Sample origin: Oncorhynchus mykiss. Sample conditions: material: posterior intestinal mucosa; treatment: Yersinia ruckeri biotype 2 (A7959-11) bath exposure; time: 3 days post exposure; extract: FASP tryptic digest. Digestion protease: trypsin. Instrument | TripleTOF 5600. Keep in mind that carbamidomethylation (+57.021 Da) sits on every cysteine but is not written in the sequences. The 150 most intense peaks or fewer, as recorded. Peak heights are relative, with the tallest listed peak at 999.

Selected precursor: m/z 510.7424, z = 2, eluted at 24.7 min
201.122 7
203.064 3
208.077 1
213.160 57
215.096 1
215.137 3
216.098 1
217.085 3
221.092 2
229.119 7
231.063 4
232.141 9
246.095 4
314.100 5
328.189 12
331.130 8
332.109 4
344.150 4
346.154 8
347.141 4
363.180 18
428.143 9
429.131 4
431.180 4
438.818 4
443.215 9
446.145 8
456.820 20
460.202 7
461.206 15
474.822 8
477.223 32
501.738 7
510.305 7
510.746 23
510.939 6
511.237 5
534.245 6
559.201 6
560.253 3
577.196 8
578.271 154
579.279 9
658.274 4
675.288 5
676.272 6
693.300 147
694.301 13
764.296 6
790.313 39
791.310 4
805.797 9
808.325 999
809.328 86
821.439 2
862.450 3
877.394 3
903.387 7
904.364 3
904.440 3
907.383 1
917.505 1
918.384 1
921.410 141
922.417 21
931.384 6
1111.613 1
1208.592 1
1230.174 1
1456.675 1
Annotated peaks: 232.141 = y2 +GR, 363.180 = y3 +M, 477.223 = y4 +N, 578.271 = y5 +T, 693.300 = y6 +D, 808.325 = y7 +D, 921.410 = y8 +I, 461.206 = y8^2+, 213.160 = b2 +VI, 328.189 = b3 +D, 443.215 = b4 +D, 346.154 = y3-NH3, 460.202 = y4-NH3, 560.253 = y5-H2O, 675.288 = y6-H2O, 676.272 = y6-NH3, 790.313 = y7-H2O, 903.387 = y8-H2O, 501.738 = precursor-H2O^2+, 510.746 = precursor^2+, 201.122 = int ID-CO, 203.064 = int DD-CO, 216.098 = int TN, 229.119 = int ID, 231.063 = int DD, 314.100 = int DDT-H2O, 332.109 = int DDT, 347.141 = int TNM, 579.279 = y5 13C, 694.301 = y6 13C, 791.310 = y7-H2O 13C, 809.328 = y7 13C, 922.417 = y8 13C
Peptide call: VIDDTNMGR [almost certain, 99%]
Modifications: none
Molecular formula: C40H69N13O16S
Theoretical neutral mass: 1019.4706 Da
Matched intensity: 92%
Backbone bonds with an ion: 7 of 8
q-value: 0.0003
Neutral mass: 1019.470 Da
Residues the ladder does not order: G8-R9